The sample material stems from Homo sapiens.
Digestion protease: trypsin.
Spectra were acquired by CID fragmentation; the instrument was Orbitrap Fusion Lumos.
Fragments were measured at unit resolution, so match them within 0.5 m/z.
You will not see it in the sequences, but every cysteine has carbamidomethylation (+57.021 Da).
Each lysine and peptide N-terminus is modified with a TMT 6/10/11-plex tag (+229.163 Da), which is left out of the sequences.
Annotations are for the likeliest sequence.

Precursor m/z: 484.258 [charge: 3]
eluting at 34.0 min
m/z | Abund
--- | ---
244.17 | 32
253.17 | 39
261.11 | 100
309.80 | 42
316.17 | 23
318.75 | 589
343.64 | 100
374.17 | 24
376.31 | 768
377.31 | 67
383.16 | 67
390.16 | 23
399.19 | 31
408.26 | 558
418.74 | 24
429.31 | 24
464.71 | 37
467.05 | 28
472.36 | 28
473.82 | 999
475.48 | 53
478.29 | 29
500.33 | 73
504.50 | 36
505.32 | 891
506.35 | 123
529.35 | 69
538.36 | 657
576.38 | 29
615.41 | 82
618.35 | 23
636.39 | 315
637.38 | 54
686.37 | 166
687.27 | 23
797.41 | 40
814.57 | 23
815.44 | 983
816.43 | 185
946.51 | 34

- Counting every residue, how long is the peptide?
  Residues: 9.

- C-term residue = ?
  Lysine (K)

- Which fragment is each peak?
  376.31 -> y1; 505.32 -> y2; 253.17 -> y2 2+; 636.39 -> y3; 318.75 -> y3 2+; 383.16 -> y4 2+; 418.74 -> y5 2+; 429.31 -> b2; 500.33 -> b3; 615.41 -> b4; 686.37 -> b5; 343.64 -> b5 2+; 815.44 -> b6; 408.26 -> b6 2+; 946.51 -> b7; 473.82 -> b7 2+; 538.36 -> b8 2+; 618.35 -> y3-H2O; 797.41 -> b6-H2O; 399.19 -> b6-H2O 2+; 464.71 -> b7-H2O 2+; 529.35 -> b8-H2O 2+; 472.36 -> a3; 377.31 -> y1 isotope; 506.35 -> y2 isotope; 637.38 -> y3 isotope; 687.27 -> b5 isotope; 816.43 -> b6 isotope

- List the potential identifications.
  {"QAADAEMEK": "99%"}